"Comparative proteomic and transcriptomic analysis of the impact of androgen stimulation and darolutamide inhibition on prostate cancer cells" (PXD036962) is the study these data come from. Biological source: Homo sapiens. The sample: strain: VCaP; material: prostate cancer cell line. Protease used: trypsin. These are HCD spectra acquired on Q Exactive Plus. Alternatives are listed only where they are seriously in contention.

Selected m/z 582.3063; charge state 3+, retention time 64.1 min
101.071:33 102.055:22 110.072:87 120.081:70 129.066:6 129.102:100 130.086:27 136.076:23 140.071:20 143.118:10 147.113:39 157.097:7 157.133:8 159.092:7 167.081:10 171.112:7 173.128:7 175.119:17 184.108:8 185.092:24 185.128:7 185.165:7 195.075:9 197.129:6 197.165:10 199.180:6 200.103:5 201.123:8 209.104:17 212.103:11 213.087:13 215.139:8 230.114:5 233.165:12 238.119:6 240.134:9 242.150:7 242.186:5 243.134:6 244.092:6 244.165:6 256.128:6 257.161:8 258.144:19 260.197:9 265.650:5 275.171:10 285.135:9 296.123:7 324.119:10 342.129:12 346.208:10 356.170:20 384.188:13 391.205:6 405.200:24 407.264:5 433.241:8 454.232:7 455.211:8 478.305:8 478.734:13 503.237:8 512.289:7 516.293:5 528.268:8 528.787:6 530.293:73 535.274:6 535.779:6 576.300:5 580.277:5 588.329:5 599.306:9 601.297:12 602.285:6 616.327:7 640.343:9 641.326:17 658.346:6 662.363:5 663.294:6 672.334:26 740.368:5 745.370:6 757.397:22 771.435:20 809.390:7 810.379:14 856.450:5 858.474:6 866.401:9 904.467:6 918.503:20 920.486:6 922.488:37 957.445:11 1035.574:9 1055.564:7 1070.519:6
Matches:
* QTELFAHFIQPSAQK (almost certain, 99%)
Mods: none
Molecular formula: C80H121N21O23
Theoretical neutral mass: 1743.8944 Da
Protein: SWI/SNF-related matrix-associated actin-dependent regulator of chromatin subfamily A member 1 (SMARCA1, P28370)
Protein positions: 101-115
Taxon: Homo sapiens
Measured neutral mass: 1743.897 Da
Fragment matches: a1 = 101.071, imm(E) = 102.055, imm(H) = 110.072, imm(F) = 120.081, y1-H2O = 129.102, y1-NH3 = 130.086, y1 = 147.113, int(PS-CO) = 157.097, int(PS-H2O) = 167.081, int(PS) = 185.092, int(AQ) = 200.103, int(AH) = 209.104, b2-H2O = 212.103, b2-NH3 = 213.087, int(EL-CO) = 215.139, b2 = 230.114, int(PSA-H2O) = 238.119, int(IQ) = 242.150, int(EL) = 243.134, int(PSA) = 256.128, y2-H2O = 257.161, y2-NH3 = 258.144, y5 2+ = 265.650, y2 = 275.171, int(HF) = 285.135, b3-NH3 = 342.129, y3 = 346.208, int(FAH) = 356.170, int(QPSA) = 384.188, b7-H2O 2+ = 405.200, y4 = 433.241, b4-H2O = 454.232, b4-NH3 = 455.211, b8-H2O 2+ = 478.734, int(FAHF) = 503.237, y5 = 530.293, b9-H2O 2+ = 535.274, b9-H2O 2+ isotope = 535.779, precursor-H2O 3+ = 576.300, b10-H2O 2+ = 599.306, b5-H2O = 601.297, b5-NH3 = 602.285, y6-H2O = 640.343, y6-NH3 = 641.326, y6 = 658.346, b6-H2O = 672.334, y7 = 771.435, b7-H2O = 809.390, b7-NH3 = 810.379, y8 = 918.503, b8-NH3 = 957.445, y9 = 1055.564